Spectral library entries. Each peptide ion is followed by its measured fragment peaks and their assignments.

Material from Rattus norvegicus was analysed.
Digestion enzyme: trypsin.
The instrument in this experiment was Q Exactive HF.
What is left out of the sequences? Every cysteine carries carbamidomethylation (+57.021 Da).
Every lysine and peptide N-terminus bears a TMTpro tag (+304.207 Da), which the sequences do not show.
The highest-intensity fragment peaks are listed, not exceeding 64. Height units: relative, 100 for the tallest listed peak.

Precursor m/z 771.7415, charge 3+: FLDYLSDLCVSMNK
116.02  1
120.08  2 [immonium F]
136.08  22 [immonium Y]
143.08  2
183.11  2 [int(LS-H2O)]
187.11  1 [int(VS)]
191.08  2 [int(SM-CO)]
201.12  3 [int(LS)]
203.07  2 [int(SD)]
219.08  1 [int(SM)]
230.17  3
232.11  6 [int(CV-CO)]
233.18  2
260.11  2 [int(CV)]
274.12  2 [int(LC)]
298.14  6 [int(LSD-H2O)]
305.21  7 [whole tag]
316.15  3 [int(LSD)]
329.13  5 [int(CVS-H2O)]
346.18  2
347.14  3 [int(CVS)]
367.16  1
385.17  4
388.29  7
424.29  1 [a_1]
451.32  17 [y_1]
452.28  8 [b_1]
461.20  1
476.18  1 [int(SDLC)]
548.34  4 [y_2-NH3]
565.36  45 [b_2]
576.33  1
679.38  2
680.39  60 [b_3]
696.40  21 [y_3]
702.38  1
738.41  2
765.42  2 [y_4-H2O]
766.41  6 [y_4-NH3]
782.43  1
783.43  52 [y_4]
815.46  7 [a_4]
842.45  2
843.46  100 [b_4]
849.45  1
865.48  2 [y_5-NH3]
882.50  14 [y_5]
910.53  1
928.55  4 [a_5]
956.54  42 [b_5]
1015.58  2 [a_6]
1025.56  6 [b_6-H2O]
1041.53  6
1043.57  16 [b_6]
1140.59  8 [b_7-H2O]
1158.60  64 [b_7]
1243.69  2 [a_8]
1253.67  1 [b_8-H2O]
1271.68  16 [b_8]
1322.69  2
1340.71  10
1403.72  1 [a_9]
1431.71  3 [b_9]
2951.58  2
Confidence: 99%

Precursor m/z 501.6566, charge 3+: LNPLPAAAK
110.07  6
120.08  5
136.08  2
141.10  8 [int(PA-CO)]
159.09  1
169.10  8 [int(PA)]
175.12  3
183.15  4
195.66  1
230.17  3
233.18  1
240.13  4 [int(PAA)]
305.21  7 [whole tag]
323.22  2
388.29  2
390.30  3 [a_1]
418.30  13 [b_1]
420.24  2
440.28  1
451.32  13 [y_1]
462.25  1
487.32  2
504.35  5 [a_2]
519.31  1
522.36  11 [y_2]
531.34  2
532.34  100 [b_2]
593.39  13 [y_3]
629.39  6 [b_3]
664.43  9 [y_4]
672.38  3
697.46  1
714.48  5 [a_4]
742.48  7 [b_4]
761.48  25 [y_5]
841.46  2
842.46  3
844.47  1
845.47  2
846.48  2
847.48  3
1002.60  3
Confidence: 99%

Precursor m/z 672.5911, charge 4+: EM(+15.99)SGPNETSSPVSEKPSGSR
167.08  7
169.13  6
184.11  4 [int(PN-CO)]
212.10  15 [int(PN)]
230.17  4
305.21  6 [whole tag]
341.15  7 [int(PNE)]
397.17  4
434.26  21 [b_1]
503.26  23 [y_5]
517.29  9 [b_2-CH4SO]
581.29  26 [b_2]
586.32  5
604.33  6 [b_3-CH4SO]
632.30  4
640.33  6 [a_3]
643.34  4
650.31  20 [b_3-H2O]
661.35  19 [b_4-CH4SO]
668.32  21 [b_3]
707.33  22 [b_4-H2O]
724.34  4
725.35  65 [b_4]
845.50  6 [int(PVSEK)]
872.44  4 [b_6-CH4SO]
891.42  6
935.56  14 [y_6]
936.44  9 [b_6]
1001.49  6 [b_7-CH4SO]
1047.47  4 [b_7-H2O]
1064.60  6 [y_7]
1065.48  22 [b_7]
1149.50  4 [b_8-NH3]
1151.63  36 [y_8]
1187.62  9
1192.63  18
1250.70  12 [y_9]
1274.65  5
1278.66  7
1347.76  100 [y_10]
1361.68  7
1366.70  15
1416.77  4 [y_11-H2O]
1434.79  43 [y_11]
1461.73  6
1467.75  10
1485.80  4
1503.81  4 [y_12-H2O]
1521.82  70 [y_12]
1596.79  4
1604.86  4 [y_13-H2O]
1622.87  52 [y_13]
1733.90  14 [y_14-H2O]
1751.91  21 [y_14]
1829.92  5
1847.93  8 [y_15-H2O]
1858.91  4
1859.09  6
1865.95  14 [y_15]
1876.92  7
1926.99  4
1945.98  6 [y_16-NH3]
1963.00  11 [y_16]
2015.22  8
Confidence: 99%

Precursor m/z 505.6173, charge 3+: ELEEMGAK
110.07  20
120.08  8
136.08  3
167.08  2
175.12  3
185.09  2
189.07  4 [int(MG)]
209.10  2
230.17  10
232.18  2
233.18  4
241.08  6 [int(EE-H2O)]
243.08  3
259.09  4 [int(EE)]
305.21  15 [whole tag]
323.22  6
330.21  4
362.24  6
365.73  2
376.25  2
388.25  3
388.29  8
406.26  25 [a_1]
418.30  2
434.26  38 [b_1]
436.25  5
440.28  9
450.32  3
451.32  85 [y_1]
457.28  4
461.30  4
477.34  6
487.32  3
508.34  3
519.35  5 [a_2]
522.36  35 [y_2]
529.33  3 [b_2-H2O]
547.34  40 [b_2]
549.28  2
550.39  3
562.35  3 [y_3-NH3]
579.38  72 [y_3]
583.29  4
648.39  8 [a_3]
675.38  2
676.38  68 [b_3]
689.43  4
705.36  2
710.42  10 [y_4]
759.42  3
777.43  18 [a_4]
787.41  8 [b_4-H2O]
804.42  3
805.43  100 [b_4]
928.57  3
936.47  3 [b_5]
993.49  4 [b_6]
999.61  3
1013.59  3
1070.61  11
1183.70  3
1252.72  2
1270.73  2
1341.77  3
Confidence: 99%